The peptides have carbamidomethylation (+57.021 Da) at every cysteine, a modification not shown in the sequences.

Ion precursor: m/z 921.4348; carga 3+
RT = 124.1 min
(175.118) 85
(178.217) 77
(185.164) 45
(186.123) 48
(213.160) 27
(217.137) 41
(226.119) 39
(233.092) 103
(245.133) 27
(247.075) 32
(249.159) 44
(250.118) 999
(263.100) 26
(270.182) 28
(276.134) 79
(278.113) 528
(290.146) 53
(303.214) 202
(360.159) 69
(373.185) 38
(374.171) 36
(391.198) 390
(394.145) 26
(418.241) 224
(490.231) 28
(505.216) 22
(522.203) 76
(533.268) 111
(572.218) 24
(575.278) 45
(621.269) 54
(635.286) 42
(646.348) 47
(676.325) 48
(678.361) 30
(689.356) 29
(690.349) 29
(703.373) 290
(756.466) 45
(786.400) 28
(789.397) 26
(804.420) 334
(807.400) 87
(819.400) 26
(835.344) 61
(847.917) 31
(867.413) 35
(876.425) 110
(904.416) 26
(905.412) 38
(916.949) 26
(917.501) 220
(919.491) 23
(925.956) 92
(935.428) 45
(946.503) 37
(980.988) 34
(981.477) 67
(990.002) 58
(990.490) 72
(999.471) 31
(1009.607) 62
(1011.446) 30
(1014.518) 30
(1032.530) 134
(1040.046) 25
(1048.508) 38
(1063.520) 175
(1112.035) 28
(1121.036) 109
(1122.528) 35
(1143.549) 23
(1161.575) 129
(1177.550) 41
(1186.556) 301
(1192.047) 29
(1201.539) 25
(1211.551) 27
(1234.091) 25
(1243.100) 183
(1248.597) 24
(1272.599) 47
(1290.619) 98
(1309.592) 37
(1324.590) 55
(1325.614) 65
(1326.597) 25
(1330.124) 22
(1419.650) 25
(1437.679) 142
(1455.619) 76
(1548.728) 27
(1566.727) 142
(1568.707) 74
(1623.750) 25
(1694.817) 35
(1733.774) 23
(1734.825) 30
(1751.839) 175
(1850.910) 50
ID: NYIMDFQVGKEFEEDLTGIDDRK
Confidence: 99%
Next best: none found
Mods: none | Molecular formula: C121H184N30O42S | Error: -2.9 ppm | Explained intensity: 76% | Cleavages seen: 19 of 22 | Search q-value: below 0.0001 | Precursor neutral mass: 2761.283 Da | Residues whose order the peaks leave open: N1-Y2, F6-Q7, R22-K23
Peak identities: 186.12 -> int(GK), 217.14 -> int(IM-CO), 245.13 -> int(IM), 247.08 -> int(MD), 250.12 -> a2+, 263.10 -> int(DF), 276.13 -> int(FQ), 278.11 -> b2+, 303.21 -> y2+, 360.16 -> int(IMD), 373.19 -> b3-H2O+, 374.17 -> b3-NH3+, 391.20 -> b3+, 394.15 -> int(MDF), 418.24 -> y3+, 490.23 -> int(DFQV), 505.22 -> b4-NH3+, 522.20 -> int(MDFQ), 533.27 -> y4+, 646.35 -> y5+, 703.37 -> y6+, 786.40 -> y7-H2O+, 804.42 -> y7+, 847.92 -> y14++, 867.41 -> y15-H2O++, 876.43 -> y15++, 916.95 -> y16-H2O++, 917.50 -> y8+, 925.96 -> y16++, 980.99 -> y17-H2O++, 981.48 -> y17-NH3++, 1014.52 -> y9-H2O+, 1032.53 -> y9+, 1063.52 -> y18++, 1112.04 -> y19-H2O++, 1121.04 -> y19++, 1143.55 -> y10-H2O+, 1161.58 -> y10+, 1177.55 -> y20-H2O++, 1186.56 -> y20++, 1234.09 -> y21-H2O++, 1243.10 -> y21++, 1272.60 -> y11-H2O+, 1290.62 -> y11+, 1325.61 -> b11+, 1437.68 -> y12+, 1548.73 -> y13-H2O+, 1566.73 -> y13+, 1694.82 -> y14+, 1734.83 -> y15-NH3+, 1751.84 -> y15+, 1850.91 -> y16+

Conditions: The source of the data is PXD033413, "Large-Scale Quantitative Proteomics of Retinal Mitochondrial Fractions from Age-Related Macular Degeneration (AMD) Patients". The biological source of the sample is Homo sapiens. The sample: material: retinal pigment epithelium, organelle-enriched fraction; clinical group: early AMD (Minnesota Grading System stage 2). Digestion of the proteins employed trypsin. Instrument = Orbitrap Fusion Lumos.